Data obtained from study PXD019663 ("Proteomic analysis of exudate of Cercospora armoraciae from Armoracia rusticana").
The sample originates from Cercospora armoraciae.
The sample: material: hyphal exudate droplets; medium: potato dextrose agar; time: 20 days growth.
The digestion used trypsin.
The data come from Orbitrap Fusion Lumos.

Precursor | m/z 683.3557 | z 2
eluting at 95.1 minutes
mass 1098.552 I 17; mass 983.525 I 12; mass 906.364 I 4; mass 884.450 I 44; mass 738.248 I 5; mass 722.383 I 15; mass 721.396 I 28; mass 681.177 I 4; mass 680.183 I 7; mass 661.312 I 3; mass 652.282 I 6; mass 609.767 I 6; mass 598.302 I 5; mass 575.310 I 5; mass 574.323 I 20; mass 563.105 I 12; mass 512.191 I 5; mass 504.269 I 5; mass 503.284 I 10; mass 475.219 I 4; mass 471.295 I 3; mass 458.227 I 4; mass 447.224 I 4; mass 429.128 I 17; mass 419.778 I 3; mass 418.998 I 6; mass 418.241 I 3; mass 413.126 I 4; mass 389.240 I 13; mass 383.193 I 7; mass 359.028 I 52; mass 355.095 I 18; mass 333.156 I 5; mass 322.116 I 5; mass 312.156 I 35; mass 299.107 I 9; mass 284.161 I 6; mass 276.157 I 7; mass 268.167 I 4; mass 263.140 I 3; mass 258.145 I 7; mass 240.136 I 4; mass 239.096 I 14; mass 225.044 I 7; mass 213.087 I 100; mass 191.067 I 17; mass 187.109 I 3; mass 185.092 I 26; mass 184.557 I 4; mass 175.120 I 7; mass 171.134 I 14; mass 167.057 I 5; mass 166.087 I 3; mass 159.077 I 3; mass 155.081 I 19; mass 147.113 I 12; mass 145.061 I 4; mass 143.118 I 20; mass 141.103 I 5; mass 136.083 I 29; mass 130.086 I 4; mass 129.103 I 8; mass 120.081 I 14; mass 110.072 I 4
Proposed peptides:
#1 VAPDVYFANLEK, probability 99%
Elemental formula: C64H96N14O19
Calculated monoisotopic mass: 1364.6976 Da
Mass error: -0.6 ppm
Share of listed intensity explained: 36%
Bond coverage: 10 of 11
Observed mass: 1364.697 Da
Explained peaks:
- y1, 147.11
- y2, 276.16
- y3, 389.24
- y4, 503.28
- y5, 574.32
- y6, 721.40
- y7, 884.45
- y8, 983.53
- y9, 1098.55
- y10^2, 598.30
- b3, 268.17
- b4, 383.19
- y1-H2O, 129.10
- y1-NH3, 130.09
- y2-H2O, 258.15
- a2, 143.12
- internal PDV, 312.16
- internal FAN, 333.16
- internal PDVY, 475.22
- F immonium, 120.08